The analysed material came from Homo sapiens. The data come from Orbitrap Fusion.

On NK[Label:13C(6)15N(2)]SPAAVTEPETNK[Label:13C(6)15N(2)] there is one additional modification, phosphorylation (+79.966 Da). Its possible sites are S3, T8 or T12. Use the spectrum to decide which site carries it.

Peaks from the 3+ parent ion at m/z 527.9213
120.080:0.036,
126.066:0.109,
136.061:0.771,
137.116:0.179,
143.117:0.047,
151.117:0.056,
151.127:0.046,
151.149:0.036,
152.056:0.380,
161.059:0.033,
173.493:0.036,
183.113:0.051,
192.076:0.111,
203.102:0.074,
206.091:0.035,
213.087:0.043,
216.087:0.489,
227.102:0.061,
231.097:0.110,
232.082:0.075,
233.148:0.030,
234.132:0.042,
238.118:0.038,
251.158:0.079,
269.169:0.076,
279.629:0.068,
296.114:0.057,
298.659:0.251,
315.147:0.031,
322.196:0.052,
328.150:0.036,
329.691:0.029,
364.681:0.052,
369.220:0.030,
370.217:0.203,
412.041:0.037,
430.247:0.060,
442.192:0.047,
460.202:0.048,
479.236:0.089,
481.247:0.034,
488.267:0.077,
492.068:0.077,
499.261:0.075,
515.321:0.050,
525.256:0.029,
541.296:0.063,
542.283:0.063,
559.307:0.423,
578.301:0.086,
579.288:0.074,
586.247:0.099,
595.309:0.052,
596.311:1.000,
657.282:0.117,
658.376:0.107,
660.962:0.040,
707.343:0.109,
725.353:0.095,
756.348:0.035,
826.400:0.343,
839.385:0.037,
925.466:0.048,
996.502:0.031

The modification is on S3: NK[Label:13C(6)15N(2)]S[Phospho]PAAVTEPETNK[Label:13C(6)15N(2)]. b5 at 586.247, y7 at 826.400 and y8 at 925.466 can be explained by S3 but not by T8. For y5^2+ at 298.659, y5 at 596.311 and y7 at 826.400, S3 gives a match and placement on T12 gives none.

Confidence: near certain
Assigned peaks: 269.169: y2, 370.217: y3, 499.261: y4, 596.311: y5, 298.659: y5^2+, 725.353: y6, 826.400: y7, 925.466: y8, 996.502: y9, 251.158: b2, 586.247: b5, 657.282: b6, 756.348: b7, 137.116: y1-H2O, 481.247: y4-H2O, 578.301: y5-H2O, 579.288: y5-NH3, 707.343: y6-H2O, 233.148: b2-H2O, 234.132: b2-NH3, 488.267: b5-H3PO4, 559.307: b6-H3PO4, 658.376: b7-H3PO4, 329.691: b7-H3PO4^2+, 839.385: b8-H2O, 203.102: int(TE-CO), 213.087: int(TE-H2O), 227.102: int(EP), 231.097: int(TE), 328.150: int(TEP), 442.192: int(PETN)